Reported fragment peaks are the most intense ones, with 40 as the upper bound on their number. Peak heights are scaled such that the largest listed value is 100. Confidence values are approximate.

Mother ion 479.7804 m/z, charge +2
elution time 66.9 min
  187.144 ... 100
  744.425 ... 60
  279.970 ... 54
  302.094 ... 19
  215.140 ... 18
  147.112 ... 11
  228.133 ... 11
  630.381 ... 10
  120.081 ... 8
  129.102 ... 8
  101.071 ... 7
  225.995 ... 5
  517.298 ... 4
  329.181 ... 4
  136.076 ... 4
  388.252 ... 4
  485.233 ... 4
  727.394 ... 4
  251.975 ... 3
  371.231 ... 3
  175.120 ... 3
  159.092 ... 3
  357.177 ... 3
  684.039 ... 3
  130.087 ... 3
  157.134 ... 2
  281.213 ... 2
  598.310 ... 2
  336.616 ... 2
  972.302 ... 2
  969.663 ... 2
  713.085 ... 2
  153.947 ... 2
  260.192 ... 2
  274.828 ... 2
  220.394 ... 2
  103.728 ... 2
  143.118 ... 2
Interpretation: TLNLEQLK, 99%
Formula: C42H75N11O14; Mass error: -3.4 ppm; Intensity explained: 66%; Cleavages seen: 5 of 7; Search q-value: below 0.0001; Protein match: Farnesyl diphosphate synthase (BSQ49_06815, A0A3Q8CXN4); Organism: Liquorilactobacillus hordei
Matched peaks:
101.07 immonium Q
129.10 y1-H2O
130.09 y1-NH3
147.11 y1
187.14 a2
215.14 b2
228.13 LN internal
329.18 b3
357.18 NLE internal
371.23 y3-NH3
388.25 y3
485.23 NLEQ internal
517.30 y4
630.38 y5
727.39 y6-NH3
744.43 y6

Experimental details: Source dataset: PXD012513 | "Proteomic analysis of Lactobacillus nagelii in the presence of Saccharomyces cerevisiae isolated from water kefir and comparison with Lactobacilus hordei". Label-free proteomics of water kefir lactic acid bacteria (Lactobacillus nagelii and Lactobacillus hordei) grown alone or in co-culture with Saccharomyces cerevisiae, to predict metabolic exchange between bacteria and yeast. Cultures were grown in water kefir medium for 10 h in triplicate; this dataset holds a single-culture L. hordei run. Recorded for this sample: organism: Liquorilactobacillus hordei; strain: TMW 1.1822; material: whole culture cells; treatment: none (single culture); time: 10 hour; medium: water kefir medium. Digestion: trypsin. MS/MS on Q Exactive HF, fragmentation by HCD.